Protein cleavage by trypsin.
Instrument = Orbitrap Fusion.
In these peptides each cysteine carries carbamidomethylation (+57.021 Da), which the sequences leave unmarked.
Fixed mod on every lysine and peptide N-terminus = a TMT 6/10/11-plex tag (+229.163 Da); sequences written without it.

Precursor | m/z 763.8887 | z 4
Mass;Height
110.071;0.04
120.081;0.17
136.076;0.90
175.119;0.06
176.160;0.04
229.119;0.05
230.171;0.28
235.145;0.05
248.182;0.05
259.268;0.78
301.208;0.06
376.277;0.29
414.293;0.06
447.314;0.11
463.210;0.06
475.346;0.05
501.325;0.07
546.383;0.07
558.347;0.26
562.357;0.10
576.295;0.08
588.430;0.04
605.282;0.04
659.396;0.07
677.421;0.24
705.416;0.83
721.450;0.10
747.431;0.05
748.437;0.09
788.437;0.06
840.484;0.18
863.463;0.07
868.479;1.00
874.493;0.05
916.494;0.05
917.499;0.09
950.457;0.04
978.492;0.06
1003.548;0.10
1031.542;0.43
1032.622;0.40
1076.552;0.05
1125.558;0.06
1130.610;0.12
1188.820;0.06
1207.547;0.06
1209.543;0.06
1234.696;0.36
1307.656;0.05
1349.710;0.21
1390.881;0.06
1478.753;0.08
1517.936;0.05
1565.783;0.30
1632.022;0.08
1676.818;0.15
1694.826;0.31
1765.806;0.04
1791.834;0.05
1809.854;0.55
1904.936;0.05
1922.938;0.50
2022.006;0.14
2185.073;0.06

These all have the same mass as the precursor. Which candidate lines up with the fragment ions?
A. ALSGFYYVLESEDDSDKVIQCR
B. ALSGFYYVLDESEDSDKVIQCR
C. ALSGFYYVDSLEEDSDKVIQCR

B = ALSGFYYVLDESEDSDKVIQCR. b and y ions matched in the spectrum: 18 for A, 20 for B and 18 for C.

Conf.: 0.99
Fragment matches:
ion	m/z
y1	175.119
y3	463.210
y4	576.295
y6	1032.622
y9	1349.710
y10	1478.753
y11	1565.783
y12	1694.826
y13	1809.854
y14	1922.938
y15	2022.006
y16	2185.073
b1	301.208
b2	414.293
b3	501.325
b4	558.347
b5	705.416
b6	868.479
b7	1031.542
b8	1130.610
y12-H2O	1676.818
y13-H2O	1791.834
y14-H2O	1904.936
a5	677.421
a6	840.484
a7	1003.548
internal-LD	229.119
imm F	120.081
imm Y	136.076
intact tag	230.171
Looks chimeric with: ITTNEQFNELIQSDKEIIVK [z=4] - y1 376.277, y2 475.346, y3 588.430, b4 659.396, b5 788.437, b6 916.494, y9 1517.936